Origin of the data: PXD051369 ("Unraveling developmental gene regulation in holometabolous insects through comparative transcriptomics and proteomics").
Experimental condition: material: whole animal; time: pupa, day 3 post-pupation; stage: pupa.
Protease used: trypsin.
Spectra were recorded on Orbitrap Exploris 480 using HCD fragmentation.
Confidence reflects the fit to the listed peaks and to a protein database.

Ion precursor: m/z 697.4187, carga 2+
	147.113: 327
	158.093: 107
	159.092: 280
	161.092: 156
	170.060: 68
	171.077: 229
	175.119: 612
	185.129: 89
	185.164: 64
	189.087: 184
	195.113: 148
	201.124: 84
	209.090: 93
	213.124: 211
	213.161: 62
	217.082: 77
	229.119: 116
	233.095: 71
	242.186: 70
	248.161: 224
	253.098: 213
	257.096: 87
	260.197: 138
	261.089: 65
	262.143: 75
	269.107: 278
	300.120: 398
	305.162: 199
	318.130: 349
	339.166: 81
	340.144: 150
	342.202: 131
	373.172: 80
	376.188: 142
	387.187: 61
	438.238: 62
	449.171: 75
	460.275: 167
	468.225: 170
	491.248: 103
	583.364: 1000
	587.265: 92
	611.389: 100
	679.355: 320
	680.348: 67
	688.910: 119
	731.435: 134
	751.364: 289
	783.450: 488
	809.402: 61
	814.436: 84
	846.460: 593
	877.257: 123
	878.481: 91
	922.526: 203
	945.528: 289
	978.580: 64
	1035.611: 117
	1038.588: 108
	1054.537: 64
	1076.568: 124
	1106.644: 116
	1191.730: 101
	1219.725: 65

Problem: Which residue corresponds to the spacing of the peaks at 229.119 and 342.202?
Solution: The residue matching the gap of 113.083 is leucine or isoleucine (L/I), residue mass 113.084.

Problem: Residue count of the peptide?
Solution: Peptide length = 12 residues.

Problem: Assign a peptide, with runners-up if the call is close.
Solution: LDIIRPNVGQIR
Reliability: 0.99

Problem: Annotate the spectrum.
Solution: 158.093 is y1-NH3, 175.119 is y1, 201.124 is a2, 229.119 is b2, 342.202 is b3, 583.364 is y10^2, 611.389 is b5, 688.910 is p-NH3^2, 783.450 is y7, 922.526 is y8-NH3, 978.580 is b9, 1035.611 is y9-NH3, 1106.644 is b10, 1191.730 is a11, 1219.725 is b11

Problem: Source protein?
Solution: Phosphoserine phosphatase (101744557, A0A8R2HN79), residues 99 to 110 (not unique: other genes encoding it, 1).